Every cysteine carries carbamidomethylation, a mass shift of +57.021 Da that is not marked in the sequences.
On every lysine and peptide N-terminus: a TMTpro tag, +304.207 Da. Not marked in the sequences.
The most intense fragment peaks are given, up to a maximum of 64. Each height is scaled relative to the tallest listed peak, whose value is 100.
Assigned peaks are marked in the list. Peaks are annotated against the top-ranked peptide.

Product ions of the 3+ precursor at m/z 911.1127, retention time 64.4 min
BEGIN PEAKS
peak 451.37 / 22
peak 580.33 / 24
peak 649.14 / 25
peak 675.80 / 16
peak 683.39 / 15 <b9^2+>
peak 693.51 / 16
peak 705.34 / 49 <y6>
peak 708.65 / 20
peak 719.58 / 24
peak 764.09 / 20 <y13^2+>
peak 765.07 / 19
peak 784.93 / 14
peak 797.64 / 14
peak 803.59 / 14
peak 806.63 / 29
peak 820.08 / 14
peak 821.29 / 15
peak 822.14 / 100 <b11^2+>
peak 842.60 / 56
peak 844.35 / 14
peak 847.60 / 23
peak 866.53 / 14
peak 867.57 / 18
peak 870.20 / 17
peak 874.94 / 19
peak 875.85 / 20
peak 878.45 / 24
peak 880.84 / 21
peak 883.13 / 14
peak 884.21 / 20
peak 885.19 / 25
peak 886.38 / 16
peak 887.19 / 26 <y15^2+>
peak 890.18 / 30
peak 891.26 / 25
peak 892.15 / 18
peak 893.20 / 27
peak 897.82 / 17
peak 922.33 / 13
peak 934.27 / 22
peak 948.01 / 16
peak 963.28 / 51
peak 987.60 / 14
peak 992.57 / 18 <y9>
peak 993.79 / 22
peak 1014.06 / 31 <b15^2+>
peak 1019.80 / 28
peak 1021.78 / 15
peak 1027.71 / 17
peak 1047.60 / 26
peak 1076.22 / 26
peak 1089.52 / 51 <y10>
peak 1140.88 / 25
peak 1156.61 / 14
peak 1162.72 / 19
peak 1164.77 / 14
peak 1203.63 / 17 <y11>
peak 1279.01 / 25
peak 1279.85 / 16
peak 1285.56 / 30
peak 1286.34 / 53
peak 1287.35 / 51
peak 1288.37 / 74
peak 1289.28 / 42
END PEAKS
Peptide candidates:
1) ARPSDQVFCYNPATDSWSAVR (prob. 0.70)
Precursor neutral mass: 2730.316 Da

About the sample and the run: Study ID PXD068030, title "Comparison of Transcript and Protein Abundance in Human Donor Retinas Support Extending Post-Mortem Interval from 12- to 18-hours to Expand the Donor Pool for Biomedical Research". Species sampled: Homo sapiens. Conditions of this sample: material: retina (macular punch inferior to fovea); mixed in multiplex: post-mortem interval 12 h and 18 h, 7 donors; fraction: high pH fraction 24% acetonitrile. Proteolysis was carried out with trypsin. Spectra were acquired by CID fragmentation; the instrument was Orbitrap Eclipse. Fragment masses are of low resolution, good to about 0.5 m/z.